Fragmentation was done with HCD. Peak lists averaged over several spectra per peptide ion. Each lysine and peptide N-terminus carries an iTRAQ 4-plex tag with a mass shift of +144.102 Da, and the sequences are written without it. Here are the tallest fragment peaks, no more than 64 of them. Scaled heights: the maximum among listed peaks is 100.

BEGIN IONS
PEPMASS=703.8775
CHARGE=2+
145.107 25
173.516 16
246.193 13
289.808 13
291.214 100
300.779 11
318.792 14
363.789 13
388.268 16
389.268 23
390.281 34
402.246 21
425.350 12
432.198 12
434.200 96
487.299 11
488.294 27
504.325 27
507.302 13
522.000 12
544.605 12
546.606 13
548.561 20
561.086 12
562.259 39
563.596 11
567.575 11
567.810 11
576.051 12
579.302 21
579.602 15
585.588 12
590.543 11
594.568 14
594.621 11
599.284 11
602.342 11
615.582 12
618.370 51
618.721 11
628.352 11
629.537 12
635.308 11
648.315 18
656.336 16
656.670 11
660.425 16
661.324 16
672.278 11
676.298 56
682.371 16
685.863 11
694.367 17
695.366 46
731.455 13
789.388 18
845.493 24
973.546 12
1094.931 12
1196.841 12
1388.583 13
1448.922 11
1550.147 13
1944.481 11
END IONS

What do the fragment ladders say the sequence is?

The precursor is at m/z 703.8775, its charge is 2+, and its neutral mass is 1405.740 Da.

y ladder as read from the C-terminus, with water plus a proton (19.018) as the base:
y1 291.214: +272.196 = K(+144.10)
y2 390.281: +99.067 = V
y3 504.325: +114.044 = N
y4 618.370: +114.045 = N
y5 731.455: +113.085 = L/I
y6 845.493: +114.038 = N
y7 973.546: +128.053 = Q
From the end of the y ladder to the whole peptide (MH+): 433.20 = a gap consistent with C + W, after taking off the terminal +144.10

b ladder (N-terminus first), start = proton (1.007):
b ion 434.200: +433.193 = a gap consistent with C + W, after taking off the terminal +144.10
b ion 562.259: +128.059 = Q
b ion 676.298: +114.039 = N
b ion 789.388: +113.090 = L/I

Combined: (433.193 Da)QNLNNVK. These steps give only the mass of each gap. L stands for leucine or isoleucine, which have the same mass.

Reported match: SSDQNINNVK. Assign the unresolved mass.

(+144.10)-SSD weighs 433.193, for the gap of 433.193.
Calculated mass 1405.740 Da; observed 1405.740 Da.

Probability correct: 99%
Identified fragments: 291.214: y1; 390.281: y2; 504.325: y3; 618.370: y4; 731.455: y5; 845.493: y6; 973.546: y7; 434.200: b3; 562.259: b4; 676.298: b5; 789.388: b6; 579.302: y9-H2O^2; 648.315: a5; 695.366: precursor-NH3^2; 145.107: intact tag